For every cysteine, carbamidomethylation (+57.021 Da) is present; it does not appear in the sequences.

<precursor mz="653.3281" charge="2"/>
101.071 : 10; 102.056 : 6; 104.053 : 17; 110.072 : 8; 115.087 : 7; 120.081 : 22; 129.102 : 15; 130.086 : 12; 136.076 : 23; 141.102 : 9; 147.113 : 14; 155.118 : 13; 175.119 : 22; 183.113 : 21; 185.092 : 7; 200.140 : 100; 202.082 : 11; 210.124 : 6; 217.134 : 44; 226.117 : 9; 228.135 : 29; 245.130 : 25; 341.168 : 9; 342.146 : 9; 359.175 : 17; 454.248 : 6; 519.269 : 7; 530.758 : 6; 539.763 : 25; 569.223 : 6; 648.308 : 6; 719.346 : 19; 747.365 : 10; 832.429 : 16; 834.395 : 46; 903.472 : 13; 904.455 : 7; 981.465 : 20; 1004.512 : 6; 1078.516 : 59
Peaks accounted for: 175.119 = y1 +R, 747.365 = y6, 834.395 = y7 +S, 981.465 = y8 +F, 1078.516 = y9 +P, 539.763 = y9(2+), 228.135 = b2 +NI, 530.758 = y9-H2O(2+), 210.124 = b2-H2O, 454.248 = b4-H2O, 200.140 = a2, 217.134 = int. PF-CO, 245.130 = int. PF, 101.071 = immonium Q, 102.056 = immonium E, 120.081 = immonium F
ID: NIPFSSQEIDR
Estimated probability: 0.99
Calculated monoisotopic mass: 1304.6361 Da
Share of listed intensity explained: 61%
Bond coverage: 5 of 10
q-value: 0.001
Observed mass: 1304.642 Da

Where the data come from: The protease here was trypsin. The fragments were produced by HCD.